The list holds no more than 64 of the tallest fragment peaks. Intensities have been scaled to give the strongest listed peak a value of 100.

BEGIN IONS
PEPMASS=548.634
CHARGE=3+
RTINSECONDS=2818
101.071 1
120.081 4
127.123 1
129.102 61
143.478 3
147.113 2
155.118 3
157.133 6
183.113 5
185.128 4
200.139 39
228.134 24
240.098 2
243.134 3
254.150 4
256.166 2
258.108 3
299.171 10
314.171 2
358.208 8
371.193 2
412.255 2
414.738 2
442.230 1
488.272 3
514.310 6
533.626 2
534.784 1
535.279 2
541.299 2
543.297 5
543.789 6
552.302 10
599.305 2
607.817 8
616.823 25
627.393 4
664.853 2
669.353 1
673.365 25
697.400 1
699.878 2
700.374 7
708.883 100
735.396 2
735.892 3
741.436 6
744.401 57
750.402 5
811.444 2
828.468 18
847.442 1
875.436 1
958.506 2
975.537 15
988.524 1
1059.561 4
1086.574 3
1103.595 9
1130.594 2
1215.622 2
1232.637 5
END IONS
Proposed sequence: (+57.02)-VAALEQFSNLRPNK (0.85); alternatively something unlisted (0.15)
Calculated mass: 1642.8791 Da | From protein: Condensin complex subunit capg-1 (capg-1, G5EFJ4) | Precursor neutral mass: 1642.880 Da | Residues whose order the peaks leave open: P12-N13
Identified fragments: 101.071: imm. Q, 120.081: imm. F, 129.102: a1, 147.113: y1, 157.133: internal AL-CO, 185.128: internal AL, 200.139: a2, 228.134: b2, 240.098: internal EQ-H2O, 243.134: internal LE, 256.166: internal AAL, 258.108: internal EQ, 299.171: b3, 314.171: internal ALE, 358.208: y3, 371.193: internal LEQ, 412.255: b4, 414.738: y7^2, 442.230: internal ALEQ, 488.272: y8^2, 514.310: y4, 541.299: b5, 543.297: y9-H2O^2, 543.789: y9-NH3^2, 552.302: y9^2, 607.817: y10-H2O^2, 616.823: y10^2, 627.393: y5, 664.853: y11-NH3^2, 669.353: b6, 673.365: y11^2, 699.878: y12-H2O^2, 700.374: y12-NH3^2, 708.883: y12^2, 735.396: y13-H2O^2, 735.892: y13-NH3^2, 741.436: y6, 744.401: y13^2, 811.444: y7-NH3, 828.468: y7, 958.506: y8-NH3, 975.537: y8, 1086.574: y9-NH3, 1103.595: y9, 1215.622: y10-NH3, 1232.637: y10

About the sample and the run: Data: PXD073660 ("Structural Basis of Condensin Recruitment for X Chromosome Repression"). The biological material was derived from Caenorhabditis elegans. Sample conditions: treatment: BS3 cross-linking; dose: 0.5 mM BS3; extract: in-gel trypsin digest of cross-linked bands. The protease here was trypsin. For these measurements the instrument was Orbitrap Ascend.